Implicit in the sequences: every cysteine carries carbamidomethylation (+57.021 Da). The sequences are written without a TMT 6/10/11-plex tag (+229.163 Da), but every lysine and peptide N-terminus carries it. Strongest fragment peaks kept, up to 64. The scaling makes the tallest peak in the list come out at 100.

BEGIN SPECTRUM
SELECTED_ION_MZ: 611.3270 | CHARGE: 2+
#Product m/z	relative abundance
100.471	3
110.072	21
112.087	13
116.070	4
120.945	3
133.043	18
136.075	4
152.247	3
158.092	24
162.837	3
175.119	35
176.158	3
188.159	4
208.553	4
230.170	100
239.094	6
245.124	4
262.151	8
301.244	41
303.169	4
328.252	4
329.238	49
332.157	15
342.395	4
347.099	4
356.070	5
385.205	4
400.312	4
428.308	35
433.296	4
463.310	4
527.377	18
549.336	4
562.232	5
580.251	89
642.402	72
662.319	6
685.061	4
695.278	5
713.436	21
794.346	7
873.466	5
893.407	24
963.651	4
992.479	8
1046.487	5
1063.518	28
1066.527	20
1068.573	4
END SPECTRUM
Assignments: y1 +R 175.119; y2 +S 262.151; y5 +ACS 580.251; y6 +D 695.278; y7 +V 794.346; y8 +V 893.407; b1 +V 329.238; b2 +V 428.308; b3 +V 527.377; b4 +D 642.402; b5 +A 713.436; b6 +C 873.466; y1-NH3 158.092; y2-NH3 245.124; y3-NH3 332.157; a1 301.244; a2 400.312; internal DAC 347.099; internal VVDA 385.205; immonium R-NH3 112.087; immonium C(cam) 133.043; whole tag 230.170
Match: VVVDACSSR
Match confidence: 0.99
Modifications: only the fixed ones
Chemical formula: C47[13C]4H89N14[15N]O17S
Bond coverage: 8 of 8
Observed mass: 1220.639 Da
Residues whose order the peaks leave open: none

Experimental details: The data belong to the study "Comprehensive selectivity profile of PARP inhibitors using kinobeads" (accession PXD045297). The sample originates from Homo sapiens. Experimental condition: material: lysate mix of HEK293, K-562, HepG2 cells and placenta; method: kinobeads pull-down, TMT labelled. Protease for the digest: trypsin.